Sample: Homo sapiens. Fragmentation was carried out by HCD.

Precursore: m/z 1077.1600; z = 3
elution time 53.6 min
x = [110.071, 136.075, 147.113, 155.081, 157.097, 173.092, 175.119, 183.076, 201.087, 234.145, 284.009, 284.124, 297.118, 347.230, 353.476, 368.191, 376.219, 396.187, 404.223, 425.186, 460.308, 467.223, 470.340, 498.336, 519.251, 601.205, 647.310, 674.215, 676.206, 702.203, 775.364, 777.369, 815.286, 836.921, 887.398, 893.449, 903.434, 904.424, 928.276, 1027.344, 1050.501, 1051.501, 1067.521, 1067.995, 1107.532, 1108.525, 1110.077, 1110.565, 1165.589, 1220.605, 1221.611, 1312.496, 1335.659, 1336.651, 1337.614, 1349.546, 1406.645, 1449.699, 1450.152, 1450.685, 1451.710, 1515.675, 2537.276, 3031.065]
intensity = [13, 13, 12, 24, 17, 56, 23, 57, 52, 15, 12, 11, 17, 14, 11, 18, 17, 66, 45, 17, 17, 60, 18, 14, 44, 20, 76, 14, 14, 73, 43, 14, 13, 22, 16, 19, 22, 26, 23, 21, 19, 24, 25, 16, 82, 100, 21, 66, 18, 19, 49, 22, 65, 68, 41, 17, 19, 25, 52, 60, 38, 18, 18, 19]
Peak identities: y1 = 175.119; y3 = 404.223; y4 = 519.251; y6 = 647.310; y7 = 775.364; y8 = 903.434; y9 = 1050.501; y9+i = 1051.501; y10 = 1107.532; y11 = 1220.605
Candidate: IC[Carbamidomethyl]KSSWSMREAN[Deamidated]VAC[Carbamidomethyl]LDLGFQQGADTQR [0.55] / IC[Carbamidomethyl]KSSWSMREANVAC[Carbamidomethyl]LDLGFQQGADTQR as its M+1 isotope [0.30]
Taxon: Homo sapiens; Observed mass: 3228.458 Da